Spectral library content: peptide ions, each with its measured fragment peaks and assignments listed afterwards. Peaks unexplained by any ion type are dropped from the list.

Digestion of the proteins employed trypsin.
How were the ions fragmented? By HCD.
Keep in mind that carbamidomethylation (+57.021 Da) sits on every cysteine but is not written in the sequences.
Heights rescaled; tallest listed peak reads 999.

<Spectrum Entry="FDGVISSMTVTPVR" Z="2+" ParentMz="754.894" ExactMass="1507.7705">
<msms>
  <peak mz="175.119" intensity="34" ion="y1"/>
  <peak mz="201.123" intensity="23" ion="internal-IS"/>
  <peak mz="235.108" intensity="44" ion="a2"/>
  <peak mz="263.102" intensity="134" ion="b2"/>
  <peak mz="270.181" intensity="20" ion="internal-GVI"/>
  <peak mz="272.124" intensity="83" ion="internal-DGV"/>
  <peak mz="320.124" intensity="405" ion="b3"/>
  <peak mz="354.213" intensity="33" ion="y3-NH3"/>
  <peak mz="371.240" intensity="122" ion="y3"/>
  <peak mz="385.208" intensity="50" ion="internal-DGVI"/>
  <peak mz="391.197" intensity="342" ion="a4"/>
  <peak mz="401.182" intensity="31" ion="b4-H2O"/>
  <peak mz="419.192" intensity="180" ion="b4"/>
  <peak mz="433.208" intensity="21" ion="internal-MTVT"/>
  <peak mz="472.288" intensity="124" ion="y4"/>
  <peak mz="571.356" intensity="70" ion="y5"/>
  <peak mz="672.403" intensity="174" ion="y6"/>
  <peak mz="803.444" intensity="160" ion="y7"/>
  <peak mz="890.476" intensity="300" ion="y8"/>
  <peak mz="959.497" intensity="36" ion="y9-H2O"/>
  <peak mz="977.508" intensity="999" ion="y9"/>
  <peak mz="1072.581" intensity="33" ion="y10-H2O"/>
  <peak mz="1090.592" intensity="863" ion="y10"/>
  <peak mz="1189.661" intensity="25" ion="y11"/>
  <peak mz="1246.681" intensity="94" ion="y12"/>
  <peak mz="1361.704" intensity="23" ion="y13"/>
</msms>
</Spectrum>
Match probability: 99%

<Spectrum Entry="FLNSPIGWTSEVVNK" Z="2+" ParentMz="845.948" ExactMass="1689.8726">
<msms>
  <peak mz="147.113" intensity="52" ion="y1"/>
  <peak mz="174.087" intensity="53" ion="internal-NS-CO"/>
  <peak mz="183.149" intensity="76" ion="internal-PI-CO"/>
  <peak mz="202.082" intensity="114" ion="internal-NS"/>
  <peak mz="211.144" intensity="49" ion="internal-PI"/>
  <peak mz="228.134" intensity="50" ion="internal-LN"/>
  <peak mz="233.165" intensity="446" ion="a2"/>
  <peak mz="244.129" intensity="31" ion="y2-NH3"/>
  <peak mz="261.158" intensity="318" ion="b2"/>
  <peak mz="299.135" intensity="27" ion="internal-NSP"/>
  <peak mz="315.166" intensity="33" ion="internal-LNS"/>
  <peak mz="360.224" intensity="158" ion="y3"/>
  <peak mz="375.202" intensity="228" ion="b3"/>
  <peak mz="434.240" intensity="62" ion="a4"/>
  <peak mz="444.224" intensity="52" ion="b4-H2O"/>
  <peak mz="454.245" intensity="25" ion="internal-PIGW"/>
  <peak mz="459.292" intensity="100" ion="y4"/>
  <peak mz="462.235" intensity="150" ion="b4"/>
  <peak mz="541.276" intensity="35" ion="b5-H2O"/>
  <peak mz="555.292" intensity="27" ion="internal-PIGWT"/>
  <peak mz="559.287" intensity="37" ion="b5"/>
  <peak mz="588.335" intensity="43" ion="y5"/>
  <peak mz="615.329" intensity="260" ion="y11++"/>
  <peak mz="649.840" intensity="30" ion="y12-H2O++"/>
  <peak mz="658.846" intensity="82" ion="y12++"/>
  <peak mz="672.371" intensity="36" ion="b6"/>
  <peak mz="675.367" intensity="152" ion="y6"/>
  <peak mz="706.862" intensity="64" ion="y13-H2O++"/>
  <peak mz="776.414" intensity="327" ion="y7"/>
  <peak mz="837.434" intensity="48" ion="precursor-NH3++"/>
  <peak mz="898.447" intensity="37" ion="b8-NH3"/>
  <peak mz="915.471" intensity="34" ion="b8"/>
  <peak mz="962.493" intensity="203" ion="y8"/>
  <peak mz="1019.515" intensity="651" ion="y9"/>
  <peak mz="1132.598" intensity="175" ion="y10"/>
  <peak mz="1211.641" intensity="43" ion="y11-H2O"/>
  <peak mz="1212.631" intensity="47" ion="y11-NH3"/>
  <peak mz="1229.650" intensity="999" ion="y11"/>
  <peak mz="1316.682" intensity="257" ion="y12"/>
  <peak mz="1412.715" intensity="35" ion="b13-H2O"/>
  <peak mz="1413.701" intensity="57" ion="b13-NH3"/>
  <peak mz="1430.724" intensity="273" ion="b13"/>
</msms>
</Spectrum>
Match probability: 99%

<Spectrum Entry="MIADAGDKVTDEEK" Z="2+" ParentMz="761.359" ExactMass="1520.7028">
<msms>
  <peak mz="129.102" intensity="265" ion="y1-H2O"/>
  <peak mz="130.086" intensity="51" ion="y1-NH3"/>
  <peak mz="147.113" intensity="157" ion="y1"/>
  <peak mz="185.128" intensity="44" ion="internal-IA"/>
  <peak mz="187.071" intensity="66" ion="internal-AD"/>
  <peak mz="217.137" intensity="999" ion="a2"/>
  <peak mz="245.132" intensity="387" ion="b2"/>
  <peak mz="258.144" intensity="127" ion="y2-H2O"/>
  <peak mz="276.155" intensity="134" ion="y2"/>
  <peak mz="316.169" intensity="88" ion="b3"/>
  <peak mz="387.187" intensity="75" ion="y3-H2O"/>
  <peak mz="431.196" intensity="154" ion="b4"/>
  <peak mz="520.224" intensity="52" ion="y4"/>
  <peak mz="546.264" intensity="102" ion="y10++"/>
  <peak mz="603.779" intensity="126" ion="y11++"/>
  <peak mz="621.272" intensity="165" ion="y5"/>
  <peak mz="639.296" intensity="504" ion="y12++"/>
  <peak mz="674.280" intensity="76" ion="b7"/>
  <peak mz="687.327" intensity="50" ion="y13-NH3++"/>
  <peak mz="695.838" intensity="138" ion="y13++"/>
  <peak mz="696.340" intensity="139" ion="y13++ M+1"/>
  <peak mz="720.341" intensity="115" ion="y6"/>
  <peak mz="752.357" intensity="46" ion="precursor-H2O++"/>
  <peak mz="752.860" intensity="54" ion="precursor-H2O++ M+1"/>
  <peak mz="802.373" intensity="62" ion="b8"/>
  <peak mz="848.435" intensity="148" ion="y7"/>
  <peak mz="901.445" intensity="83" ion="b9"/>
  <peak mz="963.462" intensity="59" ion="y8"/>
  <peak mz="1002.483" intensity="52" ion="b10"/>
  <peak mz="1020.483" intensity="384" ion="y9"/>
  <peak mz="1091.519" intensity="236" ion="y10"/>
  <peak mz="1117.517" intensity="110" ion="b11"/>
  <peak mz="1206.545" intensity="295" ion="y11"/>
  <peak mz="1246.559" intensity="81" ion="b12"/>
  <peak mz="1259.575" intensity="100" ion="y12-H2O"/>
  <peak mz="1277.582" intensity="689" ion="y12"/>
</msms>
</Spectrum>
Match probability: 98%

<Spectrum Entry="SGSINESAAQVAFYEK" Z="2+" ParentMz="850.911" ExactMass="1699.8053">
<msms>
  <peak mz="145.060" intensity="45" ion="b2"/>
  <peak mz="147.112" intensity="85" ion="y1"/>
  <peak mz="173.128" intensity="86" ion="internal-SI-CO"/>
  <peak mz="201.123" intensity="34" ion="internal-SI"/>
  <peak mz="204.097" intensity="45" ion="a3"/>
  <peak mz="214.082" intensity="156" ion="b3-H2O"/>
  <peak mz="216.097" intensity="39" ion="internal-NE-CO"/>
  <peak mz="226.082" intensity="62" ion="internal-NE-H2O"/>
  <peak mz="228.134" intensity="63" ion="internal-IN"/>
  <peak mz="232.092" intensity="307" ion="b3"/>
  <peak mz="244.092" intensity="130" ion="internal-NE"/>
  <peak mz="258.144" intensity="85" ion="y2-H2O"/>
  <peak mz="276.155" intensity="115" ion="y2"/>
  <peak mz="299.171" intensity="215" ion="internal-AQV"/>
  <peak mz="313.114" intensity="43" ion="internal-NES-H2O"/>
  <peak mz="315.166" intensity="34" ion="internal-SIN"/>
  <peak mz="317.182" intensity="128" ion="a4"/>
  <peak mz="327.166" intensity="158" ion="b4-H2O"/>
  <peak mz="331.125" intensity="57" ion="internal-NES"/>
  <peak mz="345.176" intensity="48" ion="b4"/>
  <peak mz="357.177" intensity="35" ion="internal-INE"/>
  <peak mz="370.208" intensity="41" ion="internal-AAQV"/>
  <peak mz="439.218" intensity="321" ion="y3"/>
  <peak mz="442.193" intensity="135" ion="b5-NH3"/>
  <peak mz="459.220" intensity="49" ion="b5"/>
  <peak mz="570.252" intensity="67" ion="b6-H2O"/>
  <peak mz="571.236" intensity="88" ion="b6-NH3"/>
  <peak mz="586.286" intensity="467" ion="y4"/>
  <peak mz="588.261" intensity="87" ion="b6"/>
  <peak mz="657.324" intensity="521" ion="y5"/>
  <peak mz="728.321" intensity="52" ion="b8-H2O"/>
  <peak mz="756.392" intensity="259" ion="y6"/>
  <peak mz="817.365" intensity="34" ion="b9"/>
  <peak mz="867.425" intensity="90" ion="y7-NH3"/>
  <peak mz="884.450" intensity="203" ion="y7"/>
  <peak mz="955.487" intensity="537" ion="y8"/>
  <peak mz="1026.524" intensity="523" ion="y9"/>
  <peak mz="1113.556" intensity="999" ion="y10"/>
  <peak mz="1224.588" intensity="88" ion="y11-H2O"/>
  <peak mz="1242.598" intensity="412" ion="y11"/>
  <peak mz="1338.632" intensity="38" ion="y12-H2O"/>
  <peak mz="1339.618" intensity="103" ion="y12-NH3"/>
  <peak mz="1356.641" intensity="765" ion="y12"/>
</msms>
</Spectrum>
Match probability: 99%